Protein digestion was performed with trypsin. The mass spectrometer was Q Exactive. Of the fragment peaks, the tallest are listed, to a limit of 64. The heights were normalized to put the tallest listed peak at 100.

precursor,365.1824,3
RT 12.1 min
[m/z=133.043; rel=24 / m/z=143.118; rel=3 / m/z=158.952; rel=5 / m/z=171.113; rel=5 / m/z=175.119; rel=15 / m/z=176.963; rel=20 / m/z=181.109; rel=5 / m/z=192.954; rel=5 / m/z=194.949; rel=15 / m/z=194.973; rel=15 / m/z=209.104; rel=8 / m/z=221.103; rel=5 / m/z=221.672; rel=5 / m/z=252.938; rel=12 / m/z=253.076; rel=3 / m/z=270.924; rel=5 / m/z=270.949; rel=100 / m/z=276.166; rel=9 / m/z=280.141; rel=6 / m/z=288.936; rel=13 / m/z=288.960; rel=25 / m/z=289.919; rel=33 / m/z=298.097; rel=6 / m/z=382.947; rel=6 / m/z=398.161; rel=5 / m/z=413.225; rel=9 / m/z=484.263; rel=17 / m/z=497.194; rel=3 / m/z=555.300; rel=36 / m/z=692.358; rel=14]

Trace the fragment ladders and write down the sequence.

The precursor at m/z 365.1824 with charge 3+ has a neutral mass of 1092.525 Da.

y fragments, read from the C-terminus, starting with one water and one proton (19.018):
y1 175.119: +156.101 = R
y2 276.166: +101.047 = T
y3 413.225: +137.059 = H
y4 484.263: +71.038 = A
y5 555.300: +71.037 = A
y6 692.358: +137.058 = H
MH+ minus the last y ion: 401.17 = an open gap

So far the sequence reads [gap 401.17]HAAHTR, with masses in place of the unread parts.

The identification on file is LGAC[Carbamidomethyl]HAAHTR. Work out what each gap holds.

Gap 401.17 -> LGAC[Carbamidomethyl] (401.173)
The whole peptide comes to 1092.525 Da, against 1092.525 measured.

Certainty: confident
Fragment matches: 555.300 is y5; 133.043 is imm C(cam); 484.263 is y4; 175.119 is y1; 692.358 is y6; 413.225 is y3; 276.166 is y2; 280.141 is int(HAA); 171.113 is b2; 143.118 is a2